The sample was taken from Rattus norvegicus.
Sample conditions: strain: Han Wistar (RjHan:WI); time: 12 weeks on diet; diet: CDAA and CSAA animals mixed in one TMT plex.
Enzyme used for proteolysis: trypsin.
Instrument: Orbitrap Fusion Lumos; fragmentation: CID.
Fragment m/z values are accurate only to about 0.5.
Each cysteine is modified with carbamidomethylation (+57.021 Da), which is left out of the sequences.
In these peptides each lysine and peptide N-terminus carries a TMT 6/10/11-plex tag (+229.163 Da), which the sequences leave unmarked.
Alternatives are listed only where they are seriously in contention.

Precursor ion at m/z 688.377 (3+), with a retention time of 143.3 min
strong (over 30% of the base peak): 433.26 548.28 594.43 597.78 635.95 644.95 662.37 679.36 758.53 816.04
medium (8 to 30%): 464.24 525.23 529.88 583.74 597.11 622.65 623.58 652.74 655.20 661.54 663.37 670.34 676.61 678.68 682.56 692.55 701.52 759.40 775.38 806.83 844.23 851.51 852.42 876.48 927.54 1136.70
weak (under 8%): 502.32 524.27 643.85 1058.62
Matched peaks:
433.26  y2
548.28  y3
662.37  y4
775.38  y5
876.48  y6
1136.70  y8
927.54  b6
464.24  b6++
1058.62  b7
529.88  b7++
594.43  b8++
644.95  b9++
701.52  b10++
758.53  b11++
816.04  b12++
635.95  b9-H2O++
692.55  b10-H2O++
682.56  prec-H2O+++
663.37  y4 M+1
Best match: RDEIAIMETINN[Deamidated]GK
Estimated confidence: high
Modifications: deamidation on N12
Theoretical neutral mass: 2062.1134 Da
Share of listed intensity explained: 73%
Bonds covered: 7 of 13
From protein: 4-trimethylaminobutyraldehyde dehydrogenase (Aldh9a1, Q9JLJ3)
Protein positions: 88-101
Protein's organism: Rattus norvegicus
Precursor neutral mass: 2062.109 Da
Residues the ladder does not order: R1-I6, G13-K14